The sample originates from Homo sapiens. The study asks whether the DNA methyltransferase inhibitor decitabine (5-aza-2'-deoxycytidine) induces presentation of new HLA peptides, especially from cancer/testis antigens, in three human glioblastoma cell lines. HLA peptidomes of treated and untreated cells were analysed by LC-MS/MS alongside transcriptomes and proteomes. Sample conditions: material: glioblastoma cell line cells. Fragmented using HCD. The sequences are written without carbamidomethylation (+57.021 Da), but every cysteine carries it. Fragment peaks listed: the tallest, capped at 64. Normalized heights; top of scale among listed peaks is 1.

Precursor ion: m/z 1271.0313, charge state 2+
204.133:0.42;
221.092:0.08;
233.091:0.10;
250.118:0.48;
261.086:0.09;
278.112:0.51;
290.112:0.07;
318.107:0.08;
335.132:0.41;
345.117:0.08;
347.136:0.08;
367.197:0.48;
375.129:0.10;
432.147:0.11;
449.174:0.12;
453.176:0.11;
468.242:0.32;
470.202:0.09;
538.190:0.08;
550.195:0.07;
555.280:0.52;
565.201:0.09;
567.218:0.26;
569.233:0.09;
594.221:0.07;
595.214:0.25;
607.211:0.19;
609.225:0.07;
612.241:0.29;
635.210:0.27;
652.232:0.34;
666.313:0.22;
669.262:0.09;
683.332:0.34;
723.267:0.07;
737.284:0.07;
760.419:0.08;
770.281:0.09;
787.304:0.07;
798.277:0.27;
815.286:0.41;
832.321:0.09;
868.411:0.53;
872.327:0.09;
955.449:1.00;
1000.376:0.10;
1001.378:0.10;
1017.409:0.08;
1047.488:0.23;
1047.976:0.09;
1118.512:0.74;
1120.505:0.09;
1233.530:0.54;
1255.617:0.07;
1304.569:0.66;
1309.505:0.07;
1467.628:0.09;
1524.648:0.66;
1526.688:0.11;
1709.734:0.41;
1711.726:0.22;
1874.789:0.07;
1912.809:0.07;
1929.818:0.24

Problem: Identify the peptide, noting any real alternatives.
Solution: NYGNYGYGQGYADYSGQQSTYGK
Match confidence: 99%

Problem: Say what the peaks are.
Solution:
204.133 y2+
221.092 int YG
250.118 a2+
261.086 b2-NH3+
278.112 b2+
318.107 b3-NH3+
335.132 b3+
367.197 y3+
432.147 b4-NH3+
449.174 b4+
468.242 y4+
555.280 y5+
594.221 b5-H2O+
595.214 b5-NH3+
612.241 b5+
652.232 b6-NH3+
666.313 y6-NH3+
669.262 b6+
683.332 y6+
815.286 b7-NH3+
832.321 b7+
868.411 y8+
872.327 b8-NH3+
955.449 y9+
1000.376 b9-NH3+
1001.378 b9-NH3+ iso1
1017.409 b9+
1118.512 y10+
1233.530 y11+
1304.569 y12+
1467.628 y13+
1524.648 y14+
1709.734 y16+
1912.809 y18-NH3+
1929.818 y18+

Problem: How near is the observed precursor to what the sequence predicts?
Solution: The error is -1.4 ppm relative to the theoretical m/z of 1271.0331.

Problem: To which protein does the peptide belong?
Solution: Heterogeneous nuclear ribonucleoprotein D-like (HNRNPDL, O14979), residues 383 to 405.